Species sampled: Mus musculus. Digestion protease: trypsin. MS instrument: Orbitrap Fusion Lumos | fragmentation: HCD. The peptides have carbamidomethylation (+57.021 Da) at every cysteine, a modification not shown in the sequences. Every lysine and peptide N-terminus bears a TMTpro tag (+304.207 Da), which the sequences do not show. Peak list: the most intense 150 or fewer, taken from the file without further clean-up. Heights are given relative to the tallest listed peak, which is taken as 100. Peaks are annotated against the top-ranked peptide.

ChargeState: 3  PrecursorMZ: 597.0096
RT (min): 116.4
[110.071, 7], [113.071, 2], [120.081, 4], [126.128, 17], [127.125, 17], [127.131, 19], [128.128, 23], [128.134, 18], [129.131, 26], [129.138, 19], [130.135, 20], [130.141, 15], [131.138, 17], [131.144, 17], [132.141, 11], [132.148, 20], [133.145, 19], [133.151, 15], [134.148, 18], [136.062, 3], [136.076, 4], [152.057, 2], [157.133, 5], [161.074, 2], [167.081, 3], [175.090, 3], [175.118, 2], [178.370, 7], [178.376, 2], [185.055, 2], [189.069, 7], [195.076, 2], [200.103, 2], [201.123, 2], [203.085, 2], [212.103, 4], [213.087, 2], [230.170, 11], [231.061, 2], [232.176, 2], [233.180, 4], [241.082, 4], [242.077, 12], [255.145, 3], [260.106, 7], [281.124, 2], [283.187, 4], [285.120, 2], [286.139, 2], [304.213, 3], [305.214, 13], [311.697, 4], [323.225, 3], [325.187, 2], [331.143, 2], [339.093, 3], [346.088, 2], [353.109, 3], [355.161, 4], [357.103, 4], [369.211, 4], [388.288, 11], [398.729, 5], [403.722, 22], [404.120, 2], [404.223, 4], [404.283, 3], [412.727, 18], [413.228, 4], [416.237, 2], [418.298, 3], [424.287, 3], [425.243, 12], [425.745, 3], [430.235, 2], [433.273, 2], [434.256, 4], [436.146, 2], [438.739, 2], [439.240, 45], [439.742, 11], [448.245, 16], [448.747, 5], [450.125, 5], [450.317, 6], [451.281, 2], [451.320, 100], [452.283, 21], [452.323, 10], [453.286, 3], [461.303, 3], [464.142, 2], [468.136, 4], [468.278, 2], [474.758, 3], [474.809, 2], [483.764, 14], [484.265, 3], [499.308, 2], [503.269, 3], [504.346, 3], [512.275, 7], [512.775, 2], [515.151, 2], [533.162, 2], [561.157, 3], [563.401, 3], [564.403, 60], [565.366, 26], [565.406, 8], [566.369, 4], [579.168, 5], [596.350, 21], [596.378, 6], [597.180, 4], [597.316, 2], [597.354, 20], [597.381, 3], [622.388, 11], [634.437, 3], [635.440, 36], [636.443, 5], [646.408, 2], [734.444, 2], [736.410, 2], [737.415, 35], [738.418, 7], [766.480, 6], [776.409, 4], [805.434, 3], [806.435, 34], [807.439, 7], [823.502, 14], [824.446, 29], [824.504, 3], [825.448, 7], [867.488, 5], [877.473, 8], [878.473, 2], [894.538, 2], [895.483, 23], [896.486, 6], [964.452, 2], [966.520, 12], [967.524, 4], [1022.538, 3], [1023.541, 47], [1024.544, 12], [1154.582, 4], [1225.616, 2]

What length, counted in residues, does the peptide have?
12 residues in total.

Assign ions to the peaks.
- y1, 451.320
- y2, 564.403
- b8, 1023.541
- y3, 635.440
- b4, 737.415
- b5-H2O, 806.435
- b5, 824.446
- reporter, 129.131
- b2, 565.366
- b6, 895.483
- reporter, 128.128
- b1, 452.283
- reporter, 132.148
- reporter, 130.135
- reporter, 127.131
- reporter, 129.138
- reporter, 133.145
- reporter, 128.134
- reporter, 134.148
- reporter, 126.128
- reporter, 131.144
- reporter, 127.125
- reporter, 131.138
- reporter, 133.151
- reporter, 130.141
- y5, 823.502
- tag ion, 305.214
- b7, 966.520
- b8 iso1, 1024.544
- reporter, 132.141
- b3, 622.388
- y1 iso1, 452.323
- y2 iso1, 565.406
- b6-H2O, 877.473
- b4 iso1, 738.418
- b5-H2O iso1, 807.439
- AGM internal, 260.106
- b5 iso1, 825.448
- GM internal, 189.069
- y4, 766.480
- b6 iso1, 896.486
- y3 iso1, 636.443
- a6, 867.488
- b9, 1154.582
- Imm-F, 120.081
- b2 iso1, 566.369
- b7 iso1, 967.524
- y5 iso1, 824.504
- b1 iso1, 453.286
- MA-CO internal, 175.090
- a1, 424.287
- b10, 1225.616
- AAGM internal, 331.143
- b6-H2O iso1, 878.473
- AAG internal, 200.103
- GM-CO internal, 161.074
- LGD internal, 286.139
- y6, 894.538
- MA internal, 203.085

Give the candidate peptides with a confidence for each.
1. FLGDSAAGMAIK: 99%

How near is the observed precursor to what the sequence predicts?
The m/z should be 597.0106 in theory, so the error is -1.7 ppm.

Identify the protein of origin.
Hypoxia up-regulated protein 1 (Hyou1, Q9JKR6), residues 80 to 91.

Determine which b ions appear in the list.
b1, b2, b3, b4, b5, b6, b7, b8, b9 and b10.

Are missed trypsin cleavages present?
There are none.